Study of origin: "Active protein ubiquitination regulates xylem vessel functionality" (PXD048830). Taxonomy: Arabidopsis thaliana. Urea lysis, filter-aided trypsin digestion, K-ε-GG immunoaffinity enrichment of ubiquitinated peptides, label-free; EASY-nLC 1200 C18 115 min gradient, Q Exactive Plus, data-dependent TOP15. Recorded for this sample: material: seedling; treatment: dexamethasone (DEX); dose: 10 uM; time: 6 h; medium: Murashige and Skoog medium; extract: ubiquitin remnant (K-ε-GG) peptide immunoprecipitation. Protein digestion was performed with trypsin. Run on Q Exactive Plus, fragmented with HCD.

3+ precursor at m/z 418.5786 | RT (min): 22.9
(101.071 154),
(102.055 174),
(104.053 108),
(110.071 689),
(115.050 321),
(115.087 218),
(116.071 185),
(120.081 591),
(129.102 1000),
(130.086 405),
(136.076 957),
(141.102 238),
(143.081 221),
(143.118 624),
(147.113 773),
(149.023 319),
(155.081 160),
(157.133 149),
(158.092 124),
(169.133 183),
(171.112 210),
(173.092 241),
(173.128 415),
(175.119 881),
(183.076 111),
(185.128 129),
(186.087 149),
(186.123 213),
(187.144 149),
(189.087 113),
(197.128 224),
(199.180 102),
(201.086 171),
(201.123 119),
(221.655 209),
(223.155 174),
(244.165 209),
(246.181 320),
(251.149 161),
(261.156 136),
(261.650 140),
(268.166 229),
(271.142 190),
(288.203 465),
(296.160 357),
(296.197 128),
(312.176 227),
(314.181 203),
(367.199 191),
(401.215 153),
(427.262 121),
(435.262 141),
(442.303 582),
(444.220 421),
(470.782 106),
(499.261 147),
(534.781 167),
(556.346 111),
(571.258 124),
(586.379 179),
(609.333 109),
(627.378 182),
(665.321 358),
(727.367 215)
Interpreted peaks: 147.113 = y1 +K | 246.181 = y2 +V | 173.128 = y3^2+ +V | 442.303 = y4 +P | 221.655 = y4^2+ | 556.346 = y5 +N | 627.378 = y6 +A | 435.262 = y7^2+ +K[+114.0429] | 470.782 = y8^2+ +A | 201.086 = b2 +EA | 314.181 = b5^2+ +IAK[+114.0429] | 129.102 = y1-H2O | 130.086 = y1-NH3 | 183.076 = b2-H2O | 296.160 = b3-H2O | 367.199 = b4-H2O | 609.333 = b5-H2O | 102.055 = a1 | 173.092 = a2 | 296.197 = int. PVV | 427.262 = int. IAK[+114.0429] | 499.261 = int. AK[+114.0429]AN
Candidate: EAIAK[+114.0429]ANPVVK - 99%
PTMs: a diglycine remnant of ubiquitin on K5
Measured neutral mass: 1252.714 Da
Residues whose order the peaks leave open: E1-A2